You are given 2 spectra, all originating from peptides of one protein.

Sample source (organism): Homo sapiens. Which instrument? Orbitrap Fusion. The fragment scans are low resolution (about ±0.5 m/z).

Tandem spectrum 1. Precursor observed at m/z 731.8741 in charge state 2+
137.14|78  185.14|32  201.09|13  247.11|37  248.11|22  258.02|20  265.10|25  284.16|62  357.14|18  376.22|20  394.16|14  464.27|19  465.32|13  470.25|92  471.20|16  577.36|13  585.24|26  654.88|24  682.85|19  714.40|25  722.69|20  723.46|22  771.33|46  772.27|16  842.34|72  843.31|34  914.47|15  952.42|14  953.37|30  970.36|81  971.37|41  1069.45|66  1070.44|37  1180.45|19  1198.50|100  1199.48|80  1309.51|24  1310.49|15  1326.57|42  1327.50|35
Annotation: y1+ = 185.14 | b2-H2O+ = 247.11 | b2+ = 265.10 | y2+ = 284.16 | b3-H2O+ = 376.22 | b3+ = 394.16 | y4+ = 470.25 | y4+ iso1 = 471.20 | y5+ = 585.24 | y11-H2O++ = 654.88 | parent-H2O++ = 722.69 | y6+ = 771.33 | y6+ iso1 = 772.27 | y7+ = 842.34 | y7+ iso1 = 843.31 | y8-H2O+ = 952.42 | y8-NH3+ = 953.37 | y8+ = 970.36 | y8+ iso1 = 971.37 | y9+ = 1069.45 | y9+ iso1 = 1070.44 | y10-H2O+ = 1180.45 | y10+ = 1198.50 | y10+ iso1 = 1199.48 | y11-NH3+ = 1309.51 | y11-NH3+ iso1 = 1310.49 | y11+ = 1326.57 | y11+ iso1 = 1327.50
Proposed sequence: K(+8)QEVQAWDGEVR(+10) (99%)

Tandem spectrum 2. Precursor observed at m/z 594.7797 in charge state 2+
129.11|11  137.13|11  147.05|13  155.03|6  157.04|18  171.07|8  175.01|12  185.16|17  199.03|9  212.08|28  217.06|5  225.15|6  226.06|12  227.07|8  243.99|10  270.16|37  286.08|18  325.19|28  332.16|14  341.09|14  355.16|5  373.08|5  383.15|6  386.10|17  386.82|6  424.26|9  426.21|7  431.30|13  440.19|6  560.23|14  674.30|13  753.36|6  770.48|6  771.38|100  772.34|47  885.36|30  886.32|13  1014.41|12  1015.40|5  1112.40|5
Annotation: a2+ = 147.05 | b2-H2O+ = 157.04 | b2+ = 175.01 | y1+ = 185.16 | b3-H2O+ = 286.08 | y2+ = 332.16 | y6++ = 386.10 | y3+ = 431.30 | y4+ = 560.23 | y5+ = 674.30 | y6-H2O+ = 753.36 | y6+ = 771.38 | y6+ iso1 = 772.34 | y7+ = 885.36 | y7+ iso1 = 886.32 | y8+ = 1014.41 | y8+ iso1 = 1015.40
Proposed sequence: SSENPNEVFR(+10) (99%)

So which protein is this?
Ubiquitin carboxyl-terminal hydrolase 5 (USP5, P45974).

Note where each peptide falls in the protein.
KQEVQAWDGEVR (163-174), SSENPNEVFR (453-462).

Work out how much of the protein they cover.
The coverage comes to 22 of 858 residues, or 3%.